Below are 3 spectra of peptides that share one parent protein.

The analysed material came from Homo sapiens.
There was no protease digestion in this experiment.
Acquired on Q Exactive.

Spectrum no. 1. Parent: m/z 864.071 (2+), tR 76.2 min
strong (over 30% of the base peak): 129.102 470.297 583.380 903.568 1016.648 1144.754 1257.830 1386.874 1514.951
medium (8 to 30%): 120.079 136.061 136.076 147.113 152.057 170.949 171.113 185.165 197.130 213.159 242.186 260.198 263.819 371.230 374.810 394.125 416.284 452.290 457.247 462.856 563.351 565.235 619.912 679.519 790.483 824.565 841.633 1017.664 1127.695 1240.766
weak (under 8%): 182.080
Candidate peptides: {"VLKEIKILNIFGVIK": "99%"}
Matched peaks: 1144.754 [y10], 1257.830 [y11], 903.568 [y8], 1016.648 [y9], 129.102 [y1-H2O], 1386.874 [y12], 470.297 [b4], 1514.951 [y13], 583.380 [b5], 120.079 [F immonium], 260.198 [y2], 790.483 [y7], 185.165 [a2], 452.290 [y8^2], 824.565 [b7], 563.351 [y5], 213.159 [b2], 147.113 [y1], 371.230 [int(LKE)], 242.186 [y2-H2O], 416.284 [y4]

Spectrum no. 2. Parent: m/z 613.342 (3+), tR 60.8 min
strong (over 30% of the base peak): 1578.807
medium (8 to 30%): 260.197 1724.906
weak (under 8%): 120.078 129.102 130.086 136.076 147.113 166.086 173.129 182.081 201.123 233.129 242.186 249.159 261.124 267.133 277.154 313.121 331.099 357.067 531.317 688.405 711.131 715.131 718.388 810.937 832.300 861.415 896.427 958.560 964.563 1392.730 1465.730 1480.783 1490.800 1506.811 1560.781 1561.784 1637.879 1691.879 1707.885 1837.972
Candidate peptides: {"LSFVRDLNQYRADIK": "99%"}
Matched peaks: 1578.807 [b13], 1724.906 [y14], 260.197 [y2], 136.076 [Y immonium], 1637.879 [y13], 1707.885 [y14-NH3], 129.102 [y1-H2O], 147.113 [y1], 1691.879 [b14], 120.078 [F immonium], 1561.784 [b13-NH3], 718.388 [b6], 130.086 [y1-NH3], 1560.781 [b13-H2O], 1490.800 [y12], 173.129 [a2], 201.123 [b2], 810.937 [y13-NH3^2], 242.186 [y2-H2O], 1392.730 [b11]

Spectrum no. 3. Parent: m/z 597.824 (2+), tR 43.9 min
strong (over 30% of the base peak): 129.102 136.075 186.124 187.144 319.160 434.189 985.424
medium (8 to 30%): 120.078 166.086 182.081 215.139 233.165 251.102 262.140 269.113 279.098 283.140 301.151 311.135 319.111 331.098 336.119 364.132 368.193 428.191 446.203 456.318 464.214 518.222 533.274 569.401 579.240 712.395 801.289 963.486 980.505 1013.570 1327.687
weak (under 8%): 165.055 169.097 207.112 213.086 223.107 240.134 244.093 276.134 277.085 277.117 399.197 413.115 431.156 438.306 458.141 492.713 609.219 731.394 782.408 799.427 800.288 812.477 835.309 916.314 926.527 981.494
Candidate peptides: {"TIKLLNENSY": "99%"}
Matched peaks: 187.144 [a2], 136.075 [Y immonium], 182.081 [y1], 269.113 [y2], 963.486 [y8-NH3], 456.318 [b4], 980.505 [y8], 215.139 [b2], 569.401 [b5], 251.102 [y2-H2O], 1013.570 [b9], 926.527 [b8], 609.219 [y5-NH3], 438.306 [b4-H2O]

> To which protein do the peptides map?
Transferrin receptor protein 1 (TFRC, P02786).

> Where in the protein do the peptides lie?
TIKLLNENSY (143-152), VLKEIKILNIFGVIK (380-394), LSFVRDLNQYRADIK (619-633).

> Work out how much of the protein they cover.
40/760 residues (5%).